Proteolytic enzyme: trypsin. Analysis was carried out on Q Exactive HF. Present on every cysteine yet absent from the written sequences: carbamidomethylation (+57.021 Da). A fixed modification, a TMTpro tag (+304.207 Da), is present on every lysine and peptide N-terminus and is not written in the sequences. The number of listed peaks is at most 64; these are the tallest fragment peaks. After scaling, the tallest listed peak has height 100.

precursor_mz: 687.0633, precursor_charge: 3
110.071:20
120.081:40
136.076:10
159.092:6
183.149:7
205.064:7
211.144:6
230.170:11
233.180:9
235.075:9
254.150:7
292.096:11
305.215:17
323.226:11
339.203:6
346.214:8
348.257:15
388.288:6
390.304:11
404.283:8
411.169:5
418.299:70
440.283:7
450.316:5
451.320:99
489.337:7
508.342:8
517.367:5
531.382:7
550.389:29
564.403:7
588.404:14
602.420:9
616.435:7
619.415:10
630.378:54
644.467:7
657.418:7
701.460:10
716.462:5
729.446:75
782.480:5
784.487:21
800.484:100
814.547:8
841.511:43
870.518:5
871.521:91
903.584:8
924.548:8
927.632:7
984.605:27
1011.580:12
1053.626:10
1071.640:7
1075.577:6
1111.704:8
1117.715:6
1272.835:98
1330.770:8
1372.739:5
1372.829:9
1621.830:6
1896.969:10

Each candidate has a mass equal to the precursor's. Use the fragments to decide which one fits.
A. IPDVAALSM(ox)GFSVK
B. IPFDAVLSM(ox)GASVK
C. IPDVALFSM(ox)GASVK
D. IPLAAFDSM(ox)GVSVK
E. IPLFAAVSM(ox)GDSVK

A, IPDVAALSM(ox)GFSVK.

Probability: 0.99
Labelled peaks: 451.32 [y1], 550.39 [y2], 784.49 [y4], 841.51 [y5], 1075.58 [y7], 418.30 [b1], 630.38 [b3], 729.45 [b4], 800.48 [b5], 871.52 [b6], 984.61 [b7], 1071.64 [b8], 619.42 [y3-H2O], 924.55 [y6-CH4SO], 1011.58 [y7-CH4SO], 782.48 [b5-H2O], 1053.63 [b8-H2O], 390.30 [a1], 205.06 [int. M(ox)G], 235.08 [int. SM(ox)], 292.10 [int. SM(ox)G], 120.08 [F immonium], 305.22 [tag ion]